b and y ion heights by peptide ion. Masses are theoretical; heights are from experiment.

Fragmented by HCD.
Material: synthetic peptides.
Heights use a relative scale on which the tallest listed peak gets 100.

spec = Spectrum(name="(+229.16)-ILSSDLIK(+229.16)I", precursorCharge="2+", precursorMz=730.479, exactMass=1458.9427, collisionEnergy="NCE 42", ions=[(1117.703, 15.0, "y8"), (1004.619, 18.0, "y7"), (971.597, 18.0, "b7"), (917.587, 7.0, "y6"), (858.513, 39.0, "b6"), (745.429, 100.0, "b5"), (715.528, 29.0, "y4"), (664.931, 8.0, "b8²⁺"), (630.402, 7.0, "b4"), (602.444, 29.0, "y3"), (543.370, 21.0, "b3"), (489.360, 64.0, "y2"), (456.338, 39.0, "b2"), (343.254, 91.0, "b1")])

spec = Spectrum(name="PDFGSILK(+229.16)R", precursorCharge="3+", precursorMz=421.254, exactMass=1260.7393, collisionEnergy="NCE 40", ions=[(902.598, 14.1, "y6"), (845.577, 5.1, "y5"), (758.545, 3.0, "y4"), (645.461, 6.1, "y3"), (582.851, 28.3, "y8²⁺"), (532.377, 4.0, "y2"), (525.337, 63.6, "y7²⁺"), (451.803, 31.3, "y6²⁺"), (423.292, 9.1, "y5²⁺"), (379.776, 8.1, "y4²⁺"), (360.155, 1.0, "b3"), (323.234, 6.1, "y3²⁺"), (266.692, 5.1, "y2²⁺"), (213.087, 46.5, "b2"), (175.119, 100.0, "y1")])

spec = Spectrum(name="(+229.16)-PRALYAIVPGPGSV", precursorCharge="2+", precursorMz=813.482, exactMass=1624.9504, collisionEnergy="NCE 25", ions=[(1267.772, 3.0, "b10"), (1113.698, 63.0, "b8"), (1014.630, 10.0, "b7"), (901.546, 1.0, "b6"), (830.509, 1.0, "b5"), (754.943, 5.0, "b13²⁺"), (711.427, 2.0, "b12²⁺"), (634.390, 2.0, "b10²⁺"), (612.335, 10.0, "y7"), (605.879, 2.0, "b9²⁺"), (557.353, 11.0, "b8²⁺"), (513.267, 100.0, "y6"), (507.819, 4.0, "b7²⁺"), (416.214, 3.0, "y5"), (359.193, 13.0, "y4")])